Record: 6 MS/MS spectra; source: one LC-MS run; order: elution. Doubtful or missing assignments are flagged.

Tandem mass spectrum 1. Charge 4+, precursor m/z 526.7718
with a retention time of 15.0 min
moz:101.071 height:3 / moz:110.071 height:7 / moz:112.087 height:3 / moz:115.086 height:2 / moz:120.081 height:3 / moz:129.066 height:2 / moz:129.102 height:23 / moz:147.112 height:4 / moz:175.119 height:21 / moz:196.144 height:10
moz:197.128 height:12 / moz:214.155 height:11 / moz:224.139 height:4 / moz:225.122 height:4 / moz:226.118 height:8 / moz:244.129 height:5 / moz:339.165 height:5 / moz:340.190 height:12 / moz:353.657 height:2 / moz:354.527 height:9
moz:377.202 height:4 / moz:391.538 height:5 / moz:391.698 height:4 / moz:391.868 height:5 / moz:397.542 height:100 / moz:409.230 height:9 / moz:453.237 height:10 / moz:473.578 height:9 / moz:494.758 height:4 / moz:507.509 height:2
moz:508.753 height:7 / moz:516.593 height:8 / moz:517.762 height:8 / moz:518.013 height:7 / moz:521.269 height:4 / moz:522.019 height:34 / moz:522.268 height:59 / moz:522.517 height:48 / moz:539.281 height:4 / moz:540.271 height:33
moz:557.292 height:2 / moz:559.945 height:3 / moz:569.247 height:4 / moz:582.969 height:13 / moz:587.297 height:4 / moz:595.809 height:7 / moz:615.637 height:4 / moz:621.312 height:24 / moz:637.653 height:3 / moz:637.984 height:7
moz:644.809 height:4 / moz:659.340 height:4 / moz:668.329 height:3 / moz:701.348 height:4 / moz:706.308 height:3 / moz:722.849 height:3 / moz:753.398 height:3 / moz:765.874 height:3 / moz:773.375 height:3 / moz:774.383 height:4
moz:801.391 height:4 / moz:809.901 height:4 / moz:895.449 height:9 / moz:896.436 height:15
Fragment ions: a1+ = 101.071; imm. H = 110.071; imm. R-NH3 = 112.087; y1+ = 175.119; a2+ = 214.155; b2-H2O+ = 224.139; b2-NH3+ = 225.122; int(DK) = 244.129; b3-H2O+ = 339.165; y6++ = 340.190; y9+++ = 354.527; y10+++ = 397.542; y3+ = 409.230; y8++ = 453.237; y12+++ = 473.578; y13+++ = 516.593; precursor-H2O++++ = 522.019; precursor-NH3++++ = 522.268; precursor-NH3++++ isotope = 522.517; b5-NH3+ = 539.281; y14+++ = 540.271; y15+++ = 582.969; y10-NH3++ = 587.297; y10++ = 595.809; y16+++ = 621.312; y11-NH3++ = 644.809; b6-NH3+ = 668.329; y12-NH3++ = 701.348; y13-NH3++ = 765.874; y13++ = 774.383; y14-NH3++ = 801.391; y14++ = 809.901; b8-H2O+ = 895.449
Proposed sequence: QLDKAELDERPEGGRPHR via the M+1 peak (99%)

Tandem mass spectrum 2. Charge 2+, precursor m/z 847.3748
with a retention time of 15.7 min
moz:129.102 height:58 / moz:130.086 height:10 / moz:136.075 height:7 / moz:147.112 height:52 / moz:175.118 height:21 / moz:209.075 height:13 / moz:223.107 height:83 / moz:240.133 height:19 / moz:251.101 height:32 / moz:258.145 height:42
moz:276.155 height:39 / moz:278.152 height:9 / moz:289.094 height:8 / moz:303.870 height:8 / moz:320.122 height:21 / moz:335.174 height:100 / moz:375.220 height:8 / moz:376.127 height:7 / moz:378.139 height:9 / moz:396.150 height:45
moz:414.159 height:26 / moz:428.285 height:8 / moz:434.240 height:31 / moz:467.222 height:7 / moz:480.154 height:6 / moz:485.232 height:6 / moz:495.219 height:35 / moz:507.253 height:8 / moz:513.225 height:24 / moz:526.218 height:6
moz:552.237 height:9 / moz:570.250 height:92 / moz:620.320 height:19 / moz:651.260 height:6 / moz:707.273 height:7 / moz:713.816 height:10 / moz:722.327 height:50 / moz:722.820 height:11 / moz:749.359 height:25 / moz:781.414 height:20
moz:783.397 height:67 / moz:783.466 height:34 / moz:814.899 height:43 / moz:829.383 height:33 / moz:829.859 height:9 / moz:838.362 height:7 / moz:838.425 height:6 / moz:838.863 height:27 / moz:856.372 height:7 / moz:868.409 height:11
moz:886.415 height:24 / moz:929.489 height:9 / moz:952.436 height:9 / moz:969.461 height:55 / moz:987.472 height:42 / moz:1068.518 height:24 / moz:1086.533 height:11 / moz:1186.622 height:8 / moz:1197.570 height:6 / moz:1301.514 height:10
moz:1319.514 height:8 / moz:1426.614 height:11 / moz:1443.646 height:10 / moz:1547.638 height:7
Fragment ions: y1-H2O+ = 129.102; y1-NH3+ = 130.086; imm. Y = 136.075; y1+ = 147.112; a2+ = 223.107; b2+ = 251.101; y2-H2O+ = 258.145; y2+ = 276.155; int(C(cam)Q) = 289.094; b3+ = 320.122; y3+ = 375.220; int(VTHE) = 467.222; b4+ = 480.154; y9-H2O++ = 485.232; y6+ = 620.320; b12-H2O++ = 651.260; b6+ = 707.273; y13-NH3++ = 713.816; y13++ = 722.327; y7+ = 749.359; precursor-H2O++ = 838.362; precursor-NH3++ = 838.863; y8-H2O+ = 868.409; y8+ = 886.415; y9-H2O+ = 969.461; y9+ = 987.472; y10-H2O+ = 1068.518; y10+ = 1086.533; y11-NH3+ = 1197.570; b12-H2O+ = 1301.514; b12+ = 1319.514; y13-NH3+ = 1426.614; y13+ = 1443.646; b14+ = 1547.638
Proposed sequence: SYS(-h2o)C(cam)QVTHEGSTVEK (45%) or SYSC(cam)QVT(-h2o)HEGSTVEK (45%)
The peaks do not settle the modification site.

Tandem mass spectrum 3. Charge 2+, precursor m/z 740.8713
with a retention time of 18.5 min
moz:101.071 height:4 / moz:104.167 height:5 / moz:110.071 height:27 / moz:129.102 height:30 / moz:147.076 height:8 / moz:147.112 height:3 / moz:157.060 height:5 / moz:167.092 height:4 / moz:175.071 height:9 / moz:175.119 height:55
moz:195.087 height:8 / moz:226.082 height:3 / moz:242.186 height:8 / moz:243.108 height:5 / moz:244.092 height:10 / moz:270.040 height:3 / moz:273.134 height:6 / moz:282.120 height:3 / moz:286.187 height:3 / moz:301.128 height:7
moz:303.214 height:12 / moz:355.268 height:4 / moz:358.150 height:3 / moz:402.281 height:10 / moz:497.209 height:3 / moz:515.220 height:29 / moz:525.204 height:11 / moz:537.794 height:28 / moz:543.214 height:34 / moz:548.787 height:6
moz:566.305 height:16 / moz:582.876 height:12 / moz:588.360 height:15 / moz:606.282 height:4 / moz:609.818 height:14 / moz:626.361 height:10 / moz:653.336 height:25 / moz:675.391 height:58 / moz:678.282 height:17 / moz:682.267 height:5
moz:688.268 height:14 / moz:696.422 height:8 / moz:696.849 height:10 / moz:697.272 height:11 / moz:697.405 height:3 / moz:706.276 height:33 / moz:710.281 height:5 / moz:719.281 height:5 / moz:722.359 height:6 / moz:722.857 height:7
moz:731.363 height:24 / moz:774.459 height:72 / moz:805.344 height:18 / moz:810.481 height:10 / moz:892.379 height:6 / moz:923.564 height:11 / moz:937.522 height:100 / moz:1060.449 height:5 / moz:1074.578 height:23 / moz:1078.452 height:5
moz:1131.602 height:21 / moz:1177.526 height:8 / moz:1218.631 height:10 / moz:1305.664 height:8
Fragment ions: imm. H = 110.071; a2+ = 147.076; b2-H2O+ = 157.060; int(GH-CO) = 167.092; b2+ = 175.071; y1+ = 175.119; int(GH) = 195.087; b3-H2O+ = 244.092; int(HY-CO) = 273.134; int(SGH) = 282.120; y2-NH3+ = 286.187; int(HY) = 301.128; y2+ = 303.214; int(GHY) = 358.150; y3+ = 402.281; a6+ = 515.220; b6-H2O+ = 525.204; y8++ = 537.794; b6+ = 543.214; y9++ = 566.305; y4+ = 588.360; y10++ = 609.818; y11++ = 653.336; y5+ = 675.391; a7+ = 678.282; b7-H2O+ = 688.268; y12++ = 696.849; b7+ = 706.276; precursor-H2O++ = 731.363; y6+ = 774.459; b8+ = 805.344; b9+ = 892.379; y7+ = 937.522; b10-H2O+ = 1060.449; y8+ = 1074.578; b10+ = 1078.452; y9+ = 1131.602; b11+ = 1177.526; y10+ = 1218.631; y11+ = 1305.664
Proposed sequence: SSSSGHYVSWVKR via the M+1 peak (99%)

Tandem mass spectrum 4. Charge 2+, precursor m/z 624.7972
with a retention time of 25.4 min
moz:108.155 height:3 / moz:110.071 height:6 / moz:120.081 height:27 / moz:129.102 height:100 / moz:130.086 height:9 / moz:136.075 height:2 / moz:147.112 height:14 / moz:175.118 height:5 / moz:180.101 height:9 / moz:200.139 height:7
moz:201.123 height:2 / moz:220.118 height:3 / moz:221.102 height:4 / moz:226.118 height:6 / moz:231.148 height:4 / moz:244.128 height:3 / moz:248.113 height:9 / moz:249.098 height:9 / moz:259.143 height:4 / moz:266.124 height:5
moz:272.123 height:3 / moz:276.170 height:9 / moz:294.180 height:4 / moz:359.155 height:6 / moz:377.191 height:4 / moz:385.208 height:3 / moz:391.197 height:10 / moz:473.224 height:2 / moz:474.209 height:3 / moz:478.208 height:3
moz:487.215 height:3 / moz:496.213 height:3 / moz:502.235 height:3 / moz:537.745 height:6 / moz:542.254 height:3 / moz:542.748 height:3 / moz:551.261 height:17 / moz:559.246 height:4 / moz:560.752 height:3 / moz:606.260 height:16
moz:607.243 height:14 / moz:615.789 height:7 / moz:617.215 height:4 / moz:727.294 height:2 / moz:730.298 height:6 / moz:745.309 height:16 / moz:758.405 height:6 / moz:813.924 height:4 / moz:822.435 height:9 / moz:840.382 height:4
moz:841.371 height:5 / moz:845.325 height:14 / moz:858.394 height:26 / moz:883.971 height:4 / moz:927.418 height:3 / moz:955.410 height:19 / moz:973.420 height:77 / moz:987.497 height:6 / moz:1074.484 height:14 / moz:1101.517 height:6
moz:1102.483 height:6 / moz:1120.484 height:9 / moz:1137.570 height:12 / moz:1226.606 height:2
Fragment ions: imm. F = 120.081; y1-H2O+ = 129.102; y1-NH3+ = 130.086; y1+ = 147.112; int(KD) = 244.128; b2-NH3+ = 259.143; b2+ = 276.170; y2+ = 294.180; b3+ = 391.197; b8++ = 478.208; y8++ = 487.215; y9-H2O++ = 542.254; y9++ = 551.261; y4+ = 559.246; precursor-H2O++ = 615.789; y6-H2O+ = 727.294; y6+ = 745.309; y7-H2O+ = 840.382; b7+ = 841.371; y7+ = 858.394; a8+ = 927.418; b8+ = 955.410; y8+ = 973.420; a9+ = 1074.484; y9+ = 1101.517; b9+ = 1102.483
Proposed sequence: FKDLGEENFK with a sodium ion in place of a proton (+21.982 Da) (unlocalised) (90%)

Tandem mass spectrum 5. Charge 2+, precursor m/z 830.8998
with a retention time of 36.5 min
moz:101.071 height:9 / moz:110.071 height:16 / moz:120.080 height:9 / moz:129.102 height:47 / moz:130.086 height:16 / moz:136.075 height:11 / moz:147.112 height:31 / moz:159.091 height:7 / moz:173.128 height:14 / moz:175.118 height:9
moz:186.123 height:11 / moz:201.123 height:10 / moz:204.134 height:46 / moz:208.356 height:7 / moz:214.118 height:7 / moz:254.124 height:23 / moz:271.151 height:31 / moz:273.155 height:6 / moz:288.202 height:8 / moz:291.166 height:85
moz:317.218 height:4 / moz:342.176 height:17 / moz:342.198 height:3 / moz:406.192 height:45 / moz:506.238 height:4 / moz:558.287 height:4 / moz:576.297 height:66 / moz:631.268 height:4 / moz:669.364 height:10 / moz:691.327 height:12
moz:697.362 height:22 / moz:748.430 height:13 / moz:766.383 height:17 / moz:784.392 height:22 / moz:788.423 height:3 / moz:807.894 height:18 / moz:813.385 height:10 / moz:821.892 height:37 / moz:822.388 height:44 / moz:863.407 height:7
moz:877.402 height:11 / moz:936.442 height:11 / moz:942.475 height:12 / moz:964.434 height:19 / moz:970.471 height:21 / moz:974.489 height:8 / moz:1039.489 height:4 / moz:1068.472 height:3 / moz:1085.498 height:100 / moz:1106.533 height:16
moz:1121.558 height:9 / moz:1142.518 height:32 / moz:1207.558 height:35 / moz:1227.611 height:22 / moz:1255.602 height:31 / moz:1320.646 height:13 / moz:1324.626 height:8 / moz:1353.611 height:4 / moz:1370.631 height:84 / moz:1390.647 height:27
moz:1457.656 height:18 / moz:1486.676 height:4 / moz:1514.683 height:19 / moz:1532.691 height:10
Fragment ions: y1-H2O+ = 129.102; y1-NH3+ = 130.086; y1+ = 147.112; imm. W = 159.091; int(IS-CO) = 173.128; y2-H2O+ = 186.123; int(IS) = 201.123; y2+ = 204.134; b2-NH3+ = 254.124; b2+ = 271.151; y3-H2O+ = 273.155; y3+ = 291.166; y4+ = 406.192; y6-H2O+ = 558.287; y6+ = 576.297; a6+ = 669.364; y7+ = 691.327; b6+ = 697.362; b7-H2O+ = 766.383; b7+ = 784.392; precursor-H2O++ = 821.892; precursor-NH3++ = 822.388; y8+ = 877.402; a8+ = 942.475; y9+ = 964.434; b8+ = 970.471; b9-NH3+ = 1068.472; b9+ = 1085.498; b10+ = 1142.518; a11+ = 1227.611; b11+ = 1255.602; b12-NH3+ = 1353.611; b12+ = 1370.631; y13+ = 1390.647; b13+ = 1457.656; b14+ = 1514.683
Proposed sequence: NRPTS(fo)ISWDGLDSGK (55%) or NRPT(fo)SISWDGLDSGK (35%)
The peaks do not settle the modification site.

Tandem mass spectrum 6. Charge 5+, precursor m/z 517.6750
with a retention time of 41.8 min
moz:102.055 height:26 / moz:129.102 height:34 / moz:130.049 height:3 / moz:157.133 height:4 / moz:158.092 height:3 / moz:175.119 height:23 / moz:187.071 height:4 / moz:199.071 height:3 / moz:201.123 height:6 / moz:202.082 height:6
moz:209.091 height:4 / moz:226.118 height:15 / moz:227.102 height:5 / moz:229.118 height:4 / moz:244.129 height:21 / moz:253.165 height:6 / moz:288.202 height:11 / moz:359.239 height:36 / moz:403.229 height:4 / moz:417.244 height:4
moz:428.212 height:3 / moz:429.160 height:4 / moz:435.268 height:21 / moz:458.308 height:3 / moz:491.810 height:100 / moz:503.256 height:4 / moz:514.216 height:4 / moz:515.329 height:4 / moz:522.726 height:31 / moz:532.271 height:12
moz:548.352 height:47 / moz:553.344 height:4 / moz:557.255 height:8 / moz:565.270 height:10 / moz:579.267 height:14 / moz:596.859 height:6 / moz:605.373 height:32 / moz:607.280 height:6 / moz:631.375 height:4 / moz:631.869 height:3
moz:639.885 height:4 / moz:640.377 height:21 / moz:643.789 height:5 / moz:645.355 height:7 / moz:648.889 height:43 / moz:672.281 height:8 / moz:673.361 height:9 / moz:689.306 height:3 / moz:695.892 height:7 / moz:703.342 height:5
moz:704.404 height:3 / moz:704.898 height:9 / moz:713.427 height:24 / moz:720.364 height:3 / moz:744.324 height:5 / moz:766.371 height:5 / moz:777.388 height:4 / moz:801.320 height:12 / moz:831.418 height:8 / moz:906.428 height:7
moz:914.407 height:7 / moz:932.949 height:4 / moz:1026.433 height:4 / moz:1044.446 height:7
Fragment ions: imm. E = 102.055; y1-NH3+ = 158.092; y1+ = 175.119; int(DI-CO) = 201.123; int(SN) = 202.082; b2-H2O+ = 226.118; b2-NH3+ = 227.102; int(DI) = 229.118; b2+ = 244.129; y2+ = 288.202; y3+ = 359.239; b4+ = 428.212; int(DPSE) = 429.160; y8++ = 435.268; y4+ = 458.308; y9++ = 491.810; b9-NH3++ = 514.216; y5+ = 515.329; b9++ = 522.726; y10++ = 548.352; b5+ = 557.255; b10++ = 579.267; y11-NH3++ = 596.859; y11++ = 605.373; y12-H2O++ = 639.885; y12-NH3++ = 640.377; b11++ = 643.789; y12++ = 648.889; b6+ = 672.281; y13-H2O++ = 704.404; y13-NH3++ = 704.898; y7+ = 713.427; b13++ = 744.324; b9-H2O+ = 1026.433; b9+ = 1044.446
Proposed sequence: KDPSEDKEDIESNLLRPTGVALR via the M+2 peak (99%)

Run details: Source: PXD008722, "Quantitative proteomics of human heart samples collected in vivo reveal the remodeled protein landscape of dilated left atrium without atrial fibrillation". The sample was obtained from Homo sapiens. Sample conditions: material: right atrium biopsy; clinical group: mitral valve regurgitation; fraction: 12. Digestion protease: trypsin. Peptides were fragmented with HCD and the spectra were recorded on Q Exactive.